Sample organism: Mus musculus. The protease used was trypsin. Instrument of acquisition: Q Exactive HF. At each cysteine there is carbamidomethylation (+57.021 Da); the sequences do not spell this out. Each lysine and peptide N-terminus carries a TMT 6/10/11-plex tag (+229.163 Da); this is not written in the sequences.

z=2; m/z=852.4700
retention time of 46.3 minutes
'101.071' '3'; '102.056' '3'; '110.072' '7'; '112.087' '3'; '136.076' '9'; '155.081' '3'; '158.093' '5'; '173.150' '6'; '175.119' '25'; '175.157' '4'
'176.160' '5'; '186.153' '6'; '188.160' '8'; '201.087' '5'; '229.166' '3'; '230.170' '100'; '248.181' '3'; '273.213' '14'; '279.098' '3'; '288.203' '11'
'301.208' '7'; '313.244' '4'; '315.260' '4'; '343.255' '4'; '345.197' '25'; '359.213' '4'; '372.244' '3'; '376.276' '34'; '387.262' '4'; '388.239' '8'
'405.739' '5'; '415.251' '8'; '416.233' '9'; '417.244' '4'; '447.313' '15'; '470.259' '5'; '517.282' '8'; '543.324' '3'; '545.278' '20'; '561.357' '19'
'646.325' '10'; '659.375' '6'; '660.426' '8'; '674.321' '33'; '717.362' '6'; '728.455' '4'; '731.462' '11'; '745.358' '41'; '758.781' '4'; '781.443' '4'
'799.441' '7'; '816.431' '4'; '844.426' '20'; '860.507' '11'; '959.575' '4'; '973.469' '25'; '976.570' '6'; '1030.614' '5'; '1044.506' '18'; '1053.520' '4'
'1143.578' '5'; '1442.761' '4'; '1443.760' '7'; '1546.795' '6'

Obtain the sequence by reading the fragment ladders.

Precursor record: m/z 852.4700 | charge 2+ | neutral mass 1702.925 Da.

y series, read from the C-terminus, starting from water plus a proton (19.018):
y1 376.276: +357.258 = K(+229.16)
y2 447.313: +71.037 = A
y3 561.357: +114.044 = N
y4 660.426: +99.069 = V
y5 731.462: +71.036 = A
y6 860.507: +129.045 = E
y7 959.575: +99.068 = V
y8 1030.614: +71.039 = A
Interval from the last y ion to the full peptide (MH+): 673.32 = a stretch that the mass alone does not identify

b-ion ladder, read starting at the N-terminus, from a single proton (1.007):
b1 345.197: +344.190 = D with the terminal +229.16
b2 416.233: +71.036 = A
b3 545.278: +129.045 = E
b4 674.321: +129.043 = E
b5 745.358: +71.037 = A
b6 844.426: +99.068 = V
b7 973.469: +129.043 = E
b8 1044.506: +71.037 = A
b9 1143.578: +99.072 = V
End of the b ladder to MH+ - H2O: 542.34 = a stretch that the mass alone does not identify

We match the spectrum to DAEEAVEAVNAK, calculated mass 1702.914 Da.

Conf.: 99%
Assigned peaks: 102.056: Imm-E | 201.087: internal AE | 230.170: intact tag | 345.197: b_1 | 376.276: y_1 | 388.239: a_2 | 416.233: b_2 | 447.313: y_2 | 517.282: a_3 | 545.278: b_3 | 561.357: y_3 | 646.325: a_4 | 660.426: y_4 | 674.321: b_4 | 717.362: a_5 | 731.462: y_5 | 745.358: b_5 | 816.431: a_6 | 844.426: b_6 | 860.507: y_6 | 959.575: y_7 | 973.469: b_7 | 1030.614: y_8 | 1044.506: b_8 | 1143.578: b_9